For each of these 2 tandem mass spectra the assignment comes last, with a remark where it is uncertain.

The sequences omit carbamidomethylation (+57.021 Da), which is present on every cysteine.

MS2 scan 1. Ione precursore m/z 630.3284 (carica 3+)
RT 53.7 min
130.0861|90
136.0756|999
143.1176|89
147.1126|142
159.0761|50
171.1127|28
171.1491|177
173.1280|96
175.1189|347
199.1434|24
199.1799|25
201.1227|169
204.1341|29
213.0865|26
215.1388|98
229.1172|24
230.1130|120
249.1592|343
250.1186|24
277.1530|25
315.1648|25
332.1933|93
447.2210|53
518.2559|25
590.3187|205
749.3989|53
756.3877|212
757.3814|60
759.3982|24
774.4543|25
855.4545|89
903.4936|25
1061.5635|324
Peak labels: [(130.0861, "y1-NH3"), (136.0756, "Y immonium"), (143.1176, "internal-AV-CO"), (147.1126, "y1"), (171.1127, "internal-AV"), (201.1227, "internal-LD-CO"), (204.1341, "y2"), (213.0865, "internal-DP"), (229.1172, "internal-LD"), (249.1592, "a2"), (277.1530, "b2"), (315.1648, "y3-NH3"), (332.1933, "y3"), (447.2210, "y4"), (518.2559, "y5"), (749.3989, "y15^2+"), (759.3982, "y8"), (855.4545, "y9-NH3")]
Proposed sequence: YLDPEAEAKIAAVAN[+0.9840]QGK (confidence 85%)

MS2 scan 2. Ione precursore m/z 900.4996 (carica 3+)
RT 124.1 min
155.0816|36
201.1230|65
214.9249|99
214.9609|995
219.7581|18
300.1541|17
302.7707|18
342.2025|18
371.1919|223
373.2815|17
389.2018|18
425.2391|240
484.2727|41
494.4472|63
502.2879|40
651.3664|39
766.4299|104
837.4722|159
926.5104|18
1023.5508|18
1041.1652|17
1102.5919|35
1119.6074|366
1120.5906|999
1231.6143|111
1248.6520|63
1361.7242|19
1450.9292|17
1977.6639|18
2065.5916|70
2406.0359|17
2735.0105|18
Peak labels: [(155.0816, "internal-PG"), (201.1230, "b2"), (300.1541, "internal-IDA"), (342.2025, "internal-LDL"), (371.1919, "b4-H2O"), (373.2815, "y3"), (389.2018, "b4"), (425.2391, "internal-PVLD"), (484.2727, "b5-H2O"), (502.2879, "b5"), (651.3664, "y5"), (926.5104, "b9"), (1023.5508, "y9"), (1102.5919, "y10-H2O"), (1120.5906, "y10"), (1231.6143, "y11-NH3"), (1248.6520, "y11"), (1361.7242, "y12")]
Proposed sequence: ISTSLPVLDLIDAIQPGSIN[+0.9840]YDLLK (confidence 80%)

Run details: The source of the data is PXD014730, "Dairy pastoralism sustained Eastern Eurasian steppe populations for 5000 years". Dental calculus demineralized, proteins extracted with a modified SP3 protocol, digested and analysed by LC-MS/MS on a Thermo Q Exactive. Sample conditions: organism: Homo sapiens (ancient); material: dental calculus; extract: demineralized, SP3 protein extraction. Proteins were digested with trypsin. The measurements were made on Q Exactive.